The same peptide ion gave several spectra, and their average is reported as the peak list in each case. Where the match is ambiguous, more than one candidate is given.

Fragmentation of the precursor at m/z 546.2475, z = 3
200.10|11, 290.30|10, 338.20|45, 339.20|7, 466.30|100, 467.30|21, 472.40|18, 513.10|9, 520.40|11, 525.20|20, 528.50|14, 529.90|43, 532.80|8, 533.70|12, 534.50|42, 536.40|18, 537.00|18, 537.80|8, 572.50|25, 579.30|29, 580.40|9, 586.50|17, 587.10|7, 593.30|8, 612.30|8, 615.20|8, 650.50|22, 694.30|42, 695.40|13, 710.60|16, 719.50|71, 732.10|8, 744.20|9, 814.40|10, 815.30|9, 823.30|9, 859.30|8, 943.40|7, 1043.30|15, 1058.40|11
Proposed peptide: FSEYTEWDLQYR (fairly high, 90%)
Chemical formula: C76H101N17O24
Cleavages seen: 5 of 11
Protein match: Alpha-mannosidase 2 (Man2a1, P28494)
Protein's organism: Rattus norvegicus
Stretches of unproven order: F1-W7
Marked peaks: 466.30 is y_3, 338.20 is y_2, 529.90 is b_8²⁺, 694.30 is y_5, 579.30 is y_4, 650.50 is b_10²⁺, 467.30 is y_3 M+1, 472.40 is b_7²⁺, 586.50 is b_9²⁺, 695.40 is y_5 M+1, 1058.40 is b_8, 290.30 is y_4²⁺, 580.40 is y_4 M+1, 732.10 is b_11²⁺, 943.40 is b_7

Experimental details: The biological source of the sample is Rattus norvegicus. The spectra were recorded with CID fragmentation. Fragment masses are of low resolution, good to about 0.5 m/z.